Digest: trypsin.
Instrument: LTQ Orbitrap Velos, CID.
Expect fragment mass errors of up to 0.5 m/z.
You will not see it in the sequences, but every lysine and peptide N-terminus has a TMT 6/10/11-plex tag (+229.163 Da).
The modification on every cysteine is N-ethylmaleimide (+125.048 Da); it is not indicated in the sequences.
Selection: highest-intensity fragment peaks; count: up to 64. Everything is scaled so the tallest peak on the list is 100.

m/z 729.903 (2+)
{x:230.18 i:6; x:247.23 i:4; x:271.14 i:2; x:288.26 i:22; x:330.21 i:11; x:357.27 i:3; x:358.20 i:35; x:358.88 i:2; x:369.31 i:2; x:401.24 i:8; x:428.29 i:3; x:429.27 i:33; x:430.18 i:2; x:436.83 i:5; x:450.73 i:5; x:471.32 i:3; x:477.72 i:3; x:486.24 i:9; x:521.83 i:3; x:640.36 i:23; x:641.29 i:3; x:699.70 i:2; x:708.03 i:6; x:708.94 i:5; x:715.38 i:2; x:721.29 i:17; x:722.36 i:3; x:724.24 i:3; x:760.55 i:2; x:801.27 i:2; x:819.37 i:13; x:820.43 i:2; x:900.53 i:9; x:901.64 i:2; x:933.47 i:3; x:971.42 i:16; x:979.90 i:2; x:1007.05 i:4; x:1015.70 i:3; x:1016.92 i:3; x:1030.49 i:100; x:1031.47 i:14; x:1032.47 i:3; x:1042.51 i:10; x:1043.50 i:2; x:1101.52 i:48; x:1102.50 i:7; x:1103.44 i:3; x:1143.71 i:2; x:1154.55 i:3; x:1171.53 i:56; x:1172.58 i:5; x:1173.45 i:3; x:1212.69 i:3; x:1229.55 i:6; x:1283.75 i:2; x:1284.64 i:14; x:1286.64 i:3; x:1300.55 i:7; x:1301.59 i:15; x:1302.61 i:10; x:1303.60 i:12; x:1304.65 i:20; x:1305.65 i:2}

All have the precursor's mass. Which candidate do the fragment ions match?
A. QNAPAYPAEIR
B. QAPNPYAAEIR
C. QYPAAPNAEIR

B

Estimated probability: 0.99
Fragment ions:
1030.49  y9
1171.53  b9
1101.52  y10
358.20  b1
429.27  b2
640.36  b4
288.26  y2
971.42  b7
1031.47  y9 isotope
1284.64  b10
819.37  y7
330.21  a1
1042.51  b8
900.53  b6
401.24  a2
1102.50  y10 isotope
1172.58  b9 isotope
933.47  y8
641.29  b4 isotope
1154.55  b9-NH3
430.18  b2 isotope
901.64  b6 isotope
1043.50  b8 isotope
820.43  y7 isotope